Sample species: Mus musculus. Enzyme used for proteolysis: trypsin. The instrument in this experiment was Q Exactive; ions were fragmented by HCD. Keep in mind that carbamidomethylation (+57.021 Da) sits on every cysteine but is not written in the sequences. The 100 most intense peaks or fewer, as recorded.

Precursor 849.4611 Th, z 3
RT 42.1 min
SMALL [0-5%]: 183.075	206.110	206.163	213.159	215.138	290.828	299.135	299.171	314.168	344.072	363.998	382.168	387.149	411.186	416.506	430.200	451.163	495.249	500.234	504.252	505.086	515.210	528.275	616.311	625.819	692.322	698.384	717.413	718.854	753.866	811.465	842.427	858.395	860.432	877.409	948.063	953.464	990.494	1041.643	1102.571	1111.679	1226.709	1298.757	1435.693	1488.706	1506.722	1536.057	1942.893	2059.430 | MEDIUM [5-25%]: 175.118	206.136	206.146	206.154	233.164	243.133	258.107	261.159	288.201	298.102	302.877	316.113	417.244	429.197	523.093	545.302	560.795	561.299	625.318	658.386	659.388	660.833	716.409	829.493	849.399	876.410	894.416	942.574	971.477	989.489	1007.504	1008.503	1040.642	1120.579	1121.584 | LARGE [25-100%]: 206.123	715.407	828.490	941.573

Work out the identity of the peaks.
y1 +R 175.118 | y2 +I 288.201 | y3 +E 417.244 | y4 +Q 545.302 | y5 +L 658.386 | y6 +G 715.407 | y7 +L 828.490 | y8 +L 941.573 | y9 +V 1040.642 | y10 +A 1111.679 | y11 +D 1226.709 | b2 +FL 261.159 | b7 692.322 | b9 +TT 894.416 | b10 +I 1007.504 | b11 +L 1120.579 | b14 +EAD 1435.693 | b15 +A 1506.722 | y4-17 528.275 | y6-17 698.384 | y7-17 811.465 | b9-18 876.410 | b10-18 989.489 | b11-18 1102.571 | b15-18 1488.706 | a2 233.164 | int(VL) 213.159 | int(TI) 215.138 | int(LE) 243.133 | int(QE) 258.107 | int(EAD-18) 298.102 | int(GLQ) 299.171 | int(LEA) 314.168 | int(EAD) 316.113 | int(EADA) 387.149 | int(LEAD) 429.197 | int(LEAD) M+1 430.200 | y5 M+1 659.388 | y6 M+1 716.409 | y6 M+2 717.413 | y7 M+1 829.493 | b9-18 M+1 877.409 | y8 M+1 942.574 | b10-18 M+1 990.494 | b10 M+1 1008.503 | y9 M+1 1041.643 | b11 M+1 1121.584

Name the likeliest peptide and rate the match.
FLGGTTDTTILEADAVLLGLQEIR - firm

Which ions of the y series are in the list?
y1, y2, y3, y4, y5, y6, y7, y8, y9, y10 and y11.

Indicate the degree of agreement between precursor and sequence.
Theoretical m/z = 849.4619, thus error = -1.0 ppm.